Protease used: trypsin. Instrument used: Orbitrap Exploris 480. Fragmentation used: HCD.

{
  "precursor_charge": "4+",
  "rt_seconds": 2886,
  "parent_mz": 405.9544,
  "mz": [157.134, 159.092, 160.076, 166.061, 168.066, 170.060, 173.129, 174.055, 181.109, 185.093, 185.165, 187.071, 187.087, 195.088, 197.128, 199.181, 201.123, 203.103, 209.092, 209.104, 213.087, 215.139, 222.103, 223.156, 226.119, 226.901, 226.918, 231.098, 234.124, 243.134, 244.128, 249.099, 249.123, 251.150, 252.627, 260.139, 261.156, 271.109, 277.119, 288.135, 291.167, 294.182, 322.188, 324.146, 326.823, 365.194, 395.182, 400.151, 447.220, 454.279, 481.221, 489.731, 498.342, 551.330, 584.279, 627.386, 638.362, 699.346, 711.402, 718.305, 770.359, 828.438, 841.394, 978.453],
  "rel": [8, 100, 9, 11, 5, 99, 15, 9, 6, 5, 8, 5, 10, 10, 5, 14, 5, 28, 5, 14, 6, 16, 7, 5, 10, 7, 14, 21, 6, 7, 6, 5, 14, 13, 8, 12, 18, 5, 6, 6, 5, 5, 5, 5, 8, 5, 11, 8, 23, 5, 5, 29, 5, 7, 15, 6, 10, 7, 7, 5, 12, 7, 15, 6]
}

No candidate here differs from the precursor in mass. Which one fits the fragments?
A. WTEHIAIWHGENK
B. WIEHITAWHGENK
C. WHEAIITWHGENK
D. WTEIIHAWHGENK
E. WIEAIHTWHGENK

D, that is, WTEIIHAWHGENK. Matching b and y ions: 5 for A, 5 for B, 5 for C, 9 for D and 4 for E.

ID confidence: firm
What each peak is:
* 261.156 = y2+
* 447.220 = y4+
* 584.279 = y5+
* 770.359 = y6+
* 841.394 = y7+
* 978.453 = y8+
* 489.731 = y8++
* 326.823 = y8+++
* 288.135 = b2+
* 244.128 = y2-NH3+
* 481.221 = y8-NH3++
* 260.139 = a2+
* 322.188 = IHA internal
* 395.182 = HAW internal
* 159.092 = imm. W